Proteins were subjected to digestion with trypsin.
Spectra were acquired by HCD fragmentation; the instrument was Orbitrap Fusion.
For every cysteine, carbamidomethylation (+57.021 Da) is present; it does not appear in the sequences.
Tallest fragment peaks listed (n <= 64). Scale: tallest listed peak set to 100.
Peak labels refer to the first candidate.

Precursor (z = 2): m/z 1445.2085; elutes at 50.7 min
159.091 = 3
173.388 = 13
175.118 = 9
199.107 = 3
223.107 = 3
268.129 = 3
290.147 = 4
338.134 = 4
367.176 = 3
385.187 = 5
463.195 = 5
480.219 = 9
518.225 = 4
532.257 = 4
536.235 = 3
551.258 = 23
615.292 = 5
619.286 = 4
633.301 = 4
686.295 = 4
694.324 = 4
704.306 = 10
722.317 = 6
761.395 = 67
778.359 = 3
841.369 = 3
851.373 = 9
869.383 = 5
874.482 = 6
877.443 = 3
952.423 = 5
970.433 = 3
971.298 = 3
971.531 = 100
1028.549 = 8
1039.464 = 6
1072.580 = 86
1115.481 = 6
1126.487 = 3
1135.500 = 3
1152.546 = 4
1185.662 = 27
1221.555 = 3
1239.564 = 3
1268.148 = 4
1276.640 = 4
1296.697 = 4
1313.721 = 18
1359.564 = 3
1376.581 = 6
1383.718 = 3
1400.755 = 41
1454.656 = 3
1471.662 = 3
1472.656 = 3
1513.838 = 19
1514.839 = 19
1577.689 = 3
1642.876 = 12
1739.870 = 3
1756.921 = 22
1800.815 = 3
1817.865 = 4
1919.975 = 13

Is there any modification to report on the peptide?
Affirmative: oxidation to kynurenine on W22.

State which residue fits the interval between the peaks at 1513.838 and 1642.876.
Gap of 129.038 observed, consistent with residue mass 129.043 for glutamate (E).

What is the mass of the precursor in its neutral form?
2888.402 Da, obtained as 2 × (m/z − 1.00728).

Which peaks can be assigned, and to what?
y1 at 175.118 | y2 at 290.147 | y3 at 480.219 | y4 at 551.258 | y6 at 761.395 | y7 at 874.482 | y8 at 971.531 | y9 at 1072.580 | y10 at 1185.662 | y11 at 1313.721 | y12 at 1400.755 | y13 at 1513.838 | y14 at 1642.876 | y15 at 1756.921 | y16 at 1919.975 | y21++ at 1276.640 | b3 at 338.134 | b5 at 536.235 | b6 at 722.317 | b7 at 869.383 | b8 at 970.433 | b11 at 1376.581 | y3-NH3 at 463.195 | y11-NH3 at 1296.697 | y12-NH3 at 1383.718 | b5-H2O at 518.225 | b6-H2O at 704.306 | b7-H2O at 851.373 | b8-H2O at 952.423 | b9-H2O at 1115.481 | b11-NH3 at 1359.564 | b12-H2O at 1471.662 | b15-NH3 at 1800.815 | a2 at 223.107 | a6 at 694.324 | internal PT at 199.107 | internal PTW-H2O at 367.176 | internal PTW at 385.187 | internal PTWF at 532.257 | internal PTWFT at 633.301 | W immonium at 159.091 | b12-H2O iso1 at 1472.656 | y13 iso1 at 1514.839

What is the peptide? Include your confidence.
SYSPTWFTYNELSQITPLPIAW[Trp->Kynurenin]DR (probable, 90%)

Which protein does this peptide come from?
Periplasmic oligopeptide-binding protein (oppA, A0A0D8FXN5), residues 191 to 214.

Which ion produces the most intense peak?
mz=971.531; ion=y8; description=the last 8 residues (PLPIAWDR), charge 1+